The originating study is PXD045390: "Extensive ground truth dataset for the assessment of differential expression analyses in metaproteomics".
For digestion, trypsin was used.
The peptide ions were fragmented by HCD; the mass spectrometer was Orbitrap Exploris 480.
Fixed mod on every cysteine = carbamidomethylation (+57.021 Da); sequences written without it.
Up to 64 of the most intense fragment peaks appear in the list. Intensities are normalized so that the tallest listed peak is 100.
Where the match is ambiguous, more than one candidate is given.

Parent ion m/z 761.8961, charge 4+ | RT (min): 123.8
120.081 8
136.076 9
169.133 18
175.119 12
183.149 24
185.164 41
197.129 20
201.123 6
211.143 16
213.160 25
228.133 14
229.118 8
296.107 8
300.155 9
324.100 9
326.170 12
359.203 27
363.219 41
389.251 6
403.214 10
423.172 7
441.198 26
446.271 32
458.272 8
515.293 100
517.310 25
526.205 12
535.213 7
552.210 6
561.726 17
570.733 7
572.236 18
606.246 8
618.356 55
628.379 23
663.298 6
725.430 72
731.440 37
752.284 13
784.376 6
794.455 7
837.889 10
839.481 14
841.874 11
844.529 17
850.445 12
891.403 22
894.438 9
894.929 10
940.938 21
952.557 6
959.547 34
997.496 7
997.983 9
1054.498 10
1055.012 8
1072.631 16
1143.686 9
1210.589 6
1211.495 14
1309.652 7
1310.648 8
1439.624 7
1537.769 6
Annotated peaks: 120.081 [Imm-F], 175.119 [y1], 185.164 [a2], 213.160 [b2], 326.170 [internal PVE], 359.203 [y3], 363.219 [y7++], 441.198 [internal PVED], 458.272 [y4], 515.293 [y5], 517.310 [y10-H2O++], 572.236 [internal PVEDM], 628.379 [y6], 725.430 [y7], 952.557 [y9], 1309.652 [y24-H2O++]
Possible peptides:
* IVPVEDMPFLEDGTHVDVVLNPLGVPSR [90%]
Mods: none
Molecular formula: C137H218N34O42S
Calculated mass: 3043.5689 Da
Share of listed intensity explained: 42%
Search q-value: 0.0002
Order not shown by the fragments: I1-V2, P3-V19, L20-N21, P26-S27
Apparently also in the isolation window: CYVEAESETAALDLLTAGLTR [z=3] - 324.100 [b2], 389.251 [y3], 423.172 [b3], 446.271 [y4], 552.210 [b4], 618.356 [y6], 731.440 [y7], 844.529 [y8], 959.547 [y9], 1072.631 [y10], 1211.495 [b11]